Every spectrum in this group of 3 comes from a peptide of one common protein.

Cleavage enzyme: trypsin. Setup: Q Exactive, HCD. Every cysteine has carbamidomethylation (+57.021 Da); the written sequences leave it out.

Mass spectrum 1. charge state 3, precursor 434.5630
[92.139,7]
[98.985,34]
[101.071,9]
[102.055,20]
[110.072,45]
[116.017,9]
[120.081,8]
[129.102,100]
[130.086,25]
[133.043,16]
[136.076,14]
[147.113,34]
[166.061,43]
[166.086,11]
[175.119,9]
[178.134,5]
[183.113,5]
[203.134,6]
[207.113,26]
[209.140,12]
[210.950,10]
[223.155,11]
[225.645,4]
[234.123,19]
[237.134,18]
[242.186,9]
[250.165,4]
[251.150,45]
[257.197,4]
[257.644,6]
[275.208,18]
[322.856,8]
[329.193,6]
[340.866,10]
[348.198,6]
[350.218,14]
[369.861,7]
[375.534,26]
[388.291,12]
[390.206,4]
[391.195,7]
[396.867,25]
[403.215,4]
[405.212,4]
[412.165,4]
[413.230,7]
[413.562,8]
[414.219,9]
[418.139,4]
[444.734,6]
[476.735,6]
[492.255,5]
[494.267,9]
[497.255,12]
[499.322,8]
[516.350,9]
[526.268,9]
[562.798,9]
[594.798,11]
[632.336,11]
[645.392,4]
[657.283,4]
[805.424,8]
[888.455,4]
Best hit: IHVM[Oxidation]CEQLKK
Confidence: 0.99
Annotation:
- 101.071: immonium Q
- 102.055: immonium E
- 110.072: immonium H
- 129.102: y1-H2O
- 130.086: y1-NH3
- 133.043: immonium C(cam)
- 147.113: y1
- 223.155: a2
- 250.165: y4-NH3 2+
- 251.150: b2
- 257.197: y2-H2O
- 275.208: y2
- 350.218: b3
- 388.291: y3
- 396.867: y9 3+
- 403.215: y6 2+
- 413.230: prec-CH4SO 3+
- 413.562: prec-CH4SO 3+ isotope
- 418.139: internal-CEQ
- 444.734: y7-CH4SO 2+
- 476.735: y7 2+
- 494.267: y8-CH4SO 2+
- 497.255: b4
- 499.322: y4-NH3
- 516.350: y4
- 526.268: y8 2+
- 562.798: y9-CH4SO 2+
- 594.798: y9 2+
- 645.392: y5
- 657.283: b5
- 805.424: y6
- 888.455: y7-CH4SO

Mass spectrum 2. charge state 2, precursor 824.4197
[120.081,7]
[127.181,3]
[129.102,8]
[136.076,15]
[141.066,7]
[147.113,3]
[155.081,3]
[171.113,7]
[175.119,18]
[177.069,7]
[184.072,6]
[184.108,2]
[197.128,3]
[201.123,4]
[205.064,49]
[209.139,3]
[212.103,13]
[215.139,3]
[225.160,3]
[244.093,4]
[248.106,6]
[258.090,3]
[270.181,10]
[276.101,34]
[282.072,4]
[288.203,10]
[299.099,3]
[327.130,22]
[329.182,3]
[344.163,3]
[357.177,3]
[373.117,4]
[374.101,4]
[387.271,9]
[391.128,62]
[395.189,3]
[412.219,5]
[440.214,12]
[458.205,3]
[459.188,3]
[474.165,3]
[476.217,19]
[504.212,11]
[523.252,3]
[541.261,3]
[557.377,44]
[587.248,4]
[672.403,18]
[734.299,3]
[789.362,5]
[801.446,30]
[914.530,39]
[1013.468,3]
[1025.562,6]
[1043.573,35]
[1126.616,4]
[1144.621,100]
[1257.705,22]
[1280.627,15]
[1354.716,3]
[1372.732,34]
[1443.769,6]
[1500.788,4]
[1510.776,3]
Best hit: M[Oxidation]GADITELEDGLVIR
Confidence: 0.99
Annotation:
- 141.066: b2-CH4SO
- 171.113: internal-GL
- 175.119: y1
- 177.069: a2
- 197.128: internal-IT-H2O
- 205.064: b2
- 212.103: b3-CH4SO
- 215.139: internal-IT
- 244.093: internal-GAD
- 248.106: a3
- 258.090: b3-H2O
- 270.181: internal-GLV
- 276.101: b3
- 288.203: y2
- 327.130: b4-CH4SO
- 357.177: internal-GADI
- 373.117: b4-H2O
- 387.271: y3
- 391.128: b4
- 440.214: b5-CH4SO
- 476.217: a5
- 504.212: b5
- 541.261: b6-CH4SO
- 557.377: y5
- 587.248: b6-H2O
- 672.403: y6
- 734.299: b7
- 801.446: y7
- 914.530: y8
- 1025.562: y9-H2O
- 1043.573: y9
- 1126.616: y10-H2O
- 1144.621: y10
- 1257.705: y11
- 1354.716: y12-H2O
- 1372.732: y12
- 1443.769: y13
- 1500.788: y14

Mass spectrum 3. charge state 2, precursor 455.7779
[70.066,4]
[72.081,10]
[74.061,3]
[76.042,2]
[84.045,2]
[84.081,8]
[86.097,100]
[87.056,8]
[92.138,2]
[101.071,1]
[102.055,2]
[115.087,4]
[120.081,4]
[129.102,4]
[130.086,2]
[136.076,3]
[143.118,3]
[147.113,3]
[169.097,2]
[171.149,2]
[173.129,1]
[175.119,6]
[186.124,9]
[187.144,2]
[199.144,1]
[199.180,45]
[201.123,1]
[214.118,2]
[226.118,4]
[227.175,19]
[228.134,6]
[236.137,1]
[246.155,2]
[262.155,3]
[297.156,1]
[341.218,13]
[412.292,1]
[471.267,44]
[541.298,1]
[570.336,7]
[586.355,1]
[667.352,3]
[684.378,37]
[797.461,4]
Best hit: LLNVPQAR
Confidence: 0.99
Annotation:
- 70.066: immonium P
- 72.081: immonium V
- 84.045: immonium Q-NH3
- 86.097: immonium L/I
- 87.056: immonium N
- 101.071: immonium Q
- 175.119: y1
- 186.124: internal-NV-CO
- 199.180: a2
- 214.118: internal-NV
- 226.118: internal-PQ
- 227.175: b2
- 228.134: internal-LN
- 236.137: y4 2+
- 246.155: y2
- 297.156: internal-PQA
- 341.218: b3
- 471.267: y4
- 570.336: y5
- 667.352: y6-NH3
- 684.378: y6
- 797.461: y7

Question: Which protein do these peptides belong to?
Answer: 3-phosphoshikimate 1-carboxyvinyltransferase (aroA, A3DK03, Acetivibrio thermocellus).

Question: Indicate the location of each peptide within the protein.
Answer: LLNVPQAR (323-330), IHVMCEQLKK (337-346), MGADITELEDGLVIR (347-361).

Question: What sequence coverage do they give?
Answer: That is 33 of 423 residues, so 8%.